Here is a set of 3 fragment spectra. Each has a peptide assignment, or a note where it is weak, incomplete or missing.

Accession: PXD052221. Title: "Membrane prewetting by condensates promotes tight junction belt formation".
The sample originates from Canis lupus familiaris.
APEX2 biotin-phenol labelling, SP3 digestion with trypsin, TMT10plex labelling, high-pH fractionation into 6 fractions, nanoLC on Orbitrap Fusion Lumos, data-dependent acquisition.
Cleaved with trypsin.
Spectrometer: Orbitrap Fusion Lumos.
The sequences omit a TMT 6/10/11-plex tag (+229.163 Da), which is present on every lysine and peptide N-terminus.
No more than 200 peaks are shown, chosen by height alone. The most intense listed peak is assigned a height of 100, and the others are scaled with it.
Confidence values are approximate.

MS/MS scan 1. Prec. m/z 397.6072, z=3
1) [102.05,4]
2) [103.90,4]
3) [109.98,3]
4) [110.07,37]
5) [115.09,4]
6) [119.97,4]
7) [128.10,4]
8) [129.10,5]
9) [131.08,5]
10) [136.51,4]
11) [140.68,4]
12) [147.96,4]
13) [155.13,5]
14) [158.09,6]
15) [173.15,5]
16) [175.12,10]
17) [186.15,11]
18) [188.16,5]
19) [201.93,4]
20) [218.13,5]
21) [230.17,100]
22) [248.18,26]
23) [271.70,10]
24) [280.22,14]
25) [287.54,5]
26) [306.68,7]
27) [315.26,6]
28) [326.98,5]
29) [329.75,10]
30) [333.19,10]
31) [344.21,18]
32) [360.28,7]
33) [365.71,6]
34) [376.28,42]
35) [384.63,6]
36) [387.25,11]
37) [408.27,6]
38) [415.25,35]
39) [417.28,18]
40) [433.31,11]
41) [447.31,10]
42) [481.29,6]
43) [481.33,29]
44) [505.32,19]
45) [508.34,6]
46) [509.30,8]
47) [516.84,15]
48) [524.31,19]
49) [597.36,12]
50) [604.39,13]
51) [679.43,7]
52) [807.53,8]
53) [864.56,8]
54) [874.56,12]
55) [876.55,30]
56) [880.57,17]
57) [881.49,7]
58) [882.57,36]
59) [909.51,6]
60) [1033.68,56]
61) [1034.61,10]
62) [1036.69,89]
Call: no peptide assigned
Neutral mass: 1189.800 Da

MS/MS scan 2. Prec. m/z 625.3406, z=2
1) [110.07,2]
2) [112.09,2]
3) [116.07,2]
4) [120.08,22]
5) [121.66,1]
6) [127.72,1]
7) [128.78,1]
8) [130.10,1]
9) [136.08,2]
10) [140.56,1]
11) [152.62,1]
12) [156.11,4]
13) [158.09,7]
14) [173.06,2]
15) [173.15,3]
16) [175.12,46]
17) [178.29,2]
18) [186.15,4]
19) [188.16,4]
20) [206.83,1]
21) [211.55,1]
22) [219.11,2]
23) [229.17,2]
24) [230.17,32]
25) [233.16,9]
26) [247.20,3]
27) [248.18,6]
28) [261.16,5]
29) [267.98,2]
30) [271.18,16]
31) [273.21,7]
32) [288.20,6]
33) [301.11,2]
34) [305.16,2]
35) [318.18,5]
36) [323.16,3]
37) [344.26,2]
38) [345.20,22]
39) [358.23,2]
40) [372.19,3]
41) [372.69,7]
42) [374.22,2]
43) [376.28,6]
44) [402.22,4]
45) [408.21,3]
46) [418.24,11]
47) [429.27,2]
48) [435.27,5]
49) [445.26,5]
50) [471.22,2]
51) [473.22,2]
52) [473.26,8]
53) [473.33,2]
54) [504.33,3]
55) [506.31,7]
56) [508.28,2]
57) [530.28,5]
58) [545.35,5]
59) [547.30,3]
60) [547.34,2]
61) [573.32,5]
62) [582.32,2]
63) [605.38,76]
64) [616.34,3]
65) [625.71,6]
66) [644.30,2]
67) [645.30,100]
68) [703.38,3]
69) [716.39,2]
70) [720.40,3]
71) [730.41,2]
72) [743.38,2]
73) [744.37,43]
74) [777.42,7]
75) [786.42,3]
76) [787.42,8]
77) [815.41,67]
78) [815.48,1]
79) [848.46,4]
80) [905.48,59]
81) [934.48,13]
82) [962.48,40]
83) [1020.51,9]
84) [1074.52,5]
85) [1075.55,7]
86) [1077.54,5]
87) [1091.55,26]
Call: unknown
Neutral mass: 1248.667 Da

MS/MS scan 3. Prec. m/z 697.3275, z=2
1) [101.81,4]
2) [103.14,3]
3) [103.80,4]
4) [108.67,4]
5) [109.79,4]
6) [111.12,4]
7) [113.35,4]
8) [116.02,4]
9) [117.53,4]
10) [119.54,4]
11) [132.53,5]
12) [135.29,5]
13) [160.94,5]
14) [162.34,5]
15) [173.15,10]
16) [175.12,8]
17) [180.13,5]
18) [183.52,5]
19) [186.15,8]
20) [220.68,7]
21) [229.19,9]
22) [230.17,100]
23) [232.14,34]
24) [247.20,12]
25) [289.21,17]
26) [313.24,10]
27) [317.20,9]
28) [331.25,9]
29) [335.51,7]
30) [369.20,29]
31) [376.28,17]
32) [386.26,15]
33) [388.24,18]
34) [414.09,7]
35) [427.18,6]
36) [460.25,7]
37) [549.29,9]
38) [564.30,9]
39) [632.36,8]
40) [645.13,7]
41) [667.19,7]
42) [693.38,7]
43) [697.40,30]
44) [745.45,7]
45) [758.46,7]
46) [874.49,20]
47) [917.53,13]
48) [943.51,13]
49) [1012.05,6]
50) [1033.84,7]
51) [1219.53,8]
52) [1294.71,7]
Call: no peptide assigned
Neutral mass: 1392.640 Da